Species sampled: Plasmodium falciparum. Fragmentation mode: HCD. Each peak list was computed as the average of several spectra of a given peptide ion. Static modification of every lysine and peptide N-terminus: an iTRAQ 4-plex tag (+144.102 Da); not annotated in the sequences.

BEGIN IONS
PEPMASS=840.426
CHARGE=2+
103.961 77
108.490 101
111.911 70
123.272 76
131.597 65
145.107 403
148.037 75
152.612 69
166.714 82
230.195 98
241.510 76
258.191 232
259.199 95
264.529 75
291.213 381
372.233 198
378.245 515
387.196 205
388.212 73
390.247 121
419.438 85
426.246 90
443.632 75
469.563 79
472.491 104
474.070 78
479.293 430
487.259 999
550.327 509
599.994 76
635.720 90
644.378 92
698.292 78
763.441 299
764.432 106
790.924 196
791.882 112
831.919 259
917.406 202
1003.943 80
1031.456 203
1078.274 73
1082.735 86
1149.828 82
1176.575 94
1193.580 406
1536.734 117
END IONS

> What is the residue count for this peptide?
It contains 14 residues.

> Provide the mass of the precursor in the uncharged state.
Using (m/z − 1.00728) × 2, the mass is 1678.837 Da.

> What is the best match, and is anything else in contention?
LGGDSNNDNVATSK [firm, 99%]

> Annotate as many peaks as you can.
487.259 [b4], 378.245 [y2], 550.327 [y4], 479.293 [y3], 1193.580 [y10], 145.107 [tag ion], 291.213 [y1], 763.441 [y6], 831.919 [p-17^2], 258.191 [b1], 1031.456 [b9], 917.406 [b8], 372.233 [b3], 764.432 [y6 13C], 230.195 [a1], 259.199 [b1 13C]

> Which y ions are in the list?
y1, y2, y3, y4, y6 and y10.

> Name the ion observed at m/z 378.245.
The ion y2 accounts for m/z 378.245: the last 2 residues (SK), charge 1+.